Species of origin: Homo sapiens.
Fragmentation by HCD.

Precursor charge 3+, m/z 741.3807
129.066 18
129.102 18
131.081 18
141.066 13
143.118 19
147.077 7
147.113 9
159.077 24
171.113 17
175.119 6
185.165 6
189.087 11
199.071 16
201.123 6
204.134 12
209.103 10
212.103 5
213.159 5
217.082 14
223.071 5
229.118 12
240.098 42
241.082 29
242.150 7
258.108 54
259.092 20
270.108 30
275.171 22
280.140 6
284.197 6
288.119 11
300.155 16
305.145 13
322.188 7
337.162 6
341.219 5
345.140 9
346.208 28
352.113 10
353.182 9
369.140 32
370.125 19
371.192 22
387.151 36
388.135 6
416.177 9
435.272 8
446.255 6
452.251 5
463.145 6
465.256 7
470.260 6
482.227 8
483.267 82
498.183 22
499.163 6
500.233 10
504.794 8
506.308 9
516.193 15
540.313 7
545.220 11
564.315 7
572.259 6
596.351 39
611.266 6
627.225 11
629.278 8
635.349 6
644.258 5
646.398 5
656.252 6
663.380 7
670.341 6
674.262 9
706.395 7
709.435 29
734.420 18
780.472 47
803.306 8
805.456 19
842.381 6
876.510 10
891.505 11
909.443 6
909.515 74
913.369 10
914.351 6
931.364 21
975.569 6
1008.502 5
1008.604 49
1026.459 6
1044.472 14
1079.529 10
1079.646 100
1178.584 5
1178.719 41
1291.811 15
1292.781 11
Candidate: ASEQEEEQLVAVEALIHAAGK
ID confidence: 99%
Chemical formula: C95H156N26O35
Monoisotopic mass: 2221.1226 Da
Error: -1.1 ppm
Share of listed intensity explained: 49%
Protein: Protein unc-45 homolog A (UNC45A, Q9H3U1)
Organism: Homo sapiens
Neutral mass: 2221.120 Da
Order taken from the database: A1-S2, L9-V10
Ions assigned: {"147.113": "y1+", "204.134": "y2+", "275.171": "y3+", "346.208": "y4+", "483.267": "y5+", "596.351": "y6+", "709.435": "y7+", "780.472": "y8+", "909.515": "y9+", "504.794": "y10++", "540.313": "y11++", "159.077": "b2+", "288.119": "b3+", "416.177": "b4+", "545.220": "b5+", "674.262": "b6+", "803.306": "b7+", "931.364": "b8+", "129.102": "y1-H2O+", "891.505": "y9-H2O+", "446.255": "y9-H2O++", "141.066": "b2-H2O+", "270.108": "b3-H2O+", "656.252": "b6-H2O+", "131.081": "a2+", "280.140": "internal HAA", "284.197": "internal LVA", "300.155": "internal AVE", "322.188": "internal IHA", "337.162": "internal HAAG", "341.219": "internal QLV", "345.140": "internal SEQ", "353.182": "internal EQL-H2O", "369.140": "internal EQE-H2O", "370.125": "internal EEE-H2O", "371.192": "internal EQL", "387.151": "internal EQE", "388.135": "internal EEE", "435.272": "internal ALIH", "470.260": "internal EQLV", "500.233": "internal EEQL", "516.193": "internal EQEE"}